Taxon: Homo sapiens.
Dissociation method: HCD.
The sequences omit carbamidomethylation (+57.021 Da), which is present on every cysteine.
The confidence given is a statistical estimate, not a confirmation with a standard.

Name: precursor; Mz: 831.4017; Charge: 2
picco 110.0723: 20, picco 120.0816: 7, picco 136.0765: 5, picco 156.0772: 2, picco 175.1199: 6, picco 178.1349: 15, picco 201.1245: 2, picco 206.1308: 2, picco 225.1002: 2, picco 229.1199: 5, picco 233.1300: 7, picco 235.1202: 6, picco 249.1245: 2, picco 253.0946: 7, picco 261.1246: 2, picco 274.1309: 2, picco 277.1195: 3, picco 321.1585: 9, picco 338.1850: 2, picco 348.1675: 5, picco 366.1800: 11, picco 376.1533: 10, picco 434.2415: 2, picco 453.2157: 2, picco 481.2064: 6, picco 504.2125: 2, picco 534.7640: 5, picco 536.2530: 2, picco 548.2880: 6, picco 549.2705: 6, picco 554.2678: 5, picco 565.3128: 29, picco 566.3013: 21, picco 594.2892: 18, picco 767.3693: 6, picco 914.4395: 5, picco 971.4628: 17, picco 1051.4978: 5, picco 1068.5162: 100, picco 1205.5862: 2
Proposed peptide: LDLDHPGFSDQVYR (0.99)
Modifications: none
Calculated monoisotopic mass: 1660.7845 Da
Observed mass: 1660.789 Da
What each peak is:
mz,ion
110.0723,immonium H
120.0816,immonium F
136.0765,immonium Y
175.1199,y1
201.1245,a2
225.1002,internal-DH-CO
229.1199,b2
235.1202,internal-HP
253.0946,internal-DH
321.1585,y2-NH3
338.1850,y2
366.1800,internal-LDH
481.2064,internal-DLDH
504.2125,internal-PGFSD
534.7640,y9(2+)
548.2880,y4-NH3
565.3128,y4
594.2892,b5
767.3693,y6
914.4395,y7
971.4628,y8
1051.4978,y9-NH3
1068.5162,y9
1205.5862,y10